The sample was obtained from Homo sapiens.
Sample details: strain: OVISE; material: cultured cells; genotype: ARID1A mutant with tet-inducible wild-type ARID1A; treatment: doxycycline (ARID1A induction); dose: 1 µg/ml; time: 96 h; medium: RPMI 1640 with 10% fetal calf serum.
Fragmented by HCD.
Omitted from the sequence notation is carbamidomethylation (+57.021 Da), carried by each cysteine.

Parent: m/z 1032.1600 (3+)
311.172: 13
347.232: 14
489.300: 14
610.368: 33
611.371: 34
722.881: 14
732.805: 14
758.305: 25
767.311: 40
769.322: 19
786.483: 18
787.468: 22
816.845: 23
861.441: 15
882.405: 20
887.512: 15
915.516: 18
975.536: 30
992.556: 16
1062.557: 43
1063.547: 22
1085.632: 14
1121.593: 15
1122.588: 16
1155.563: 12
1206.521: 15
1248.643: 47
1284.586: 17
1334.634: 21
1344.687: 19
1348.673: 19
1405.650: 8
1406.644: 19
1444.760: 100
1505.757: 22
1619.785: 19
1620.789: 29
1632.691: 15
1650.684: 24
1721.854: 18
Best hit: (+42.01)-SCHGWVLGEHGDSSVPVWSGMNVAGVSLK
How sure: 90%
Mods: acetylation on the N-terminus | Calculated mass: 3093.4437 Da | Mass error: +4.7 ppm | Matched intensity: 47% | Protein's organism: Homo sapiens
Peak identities: y3 (347.23) | y8 (787.47) | y10 (975.54) | y11 (1062.56) | y12 (1248.64) | y14 (1444.76) | y14++ (722.88) | b6 (769.32) | b7 (882.41) | b13++ (732.81) | b15 (1650.68) | b14-H2O++ (767.31) | b15-H2O (1632.69) | b15-H2O++ (816.85)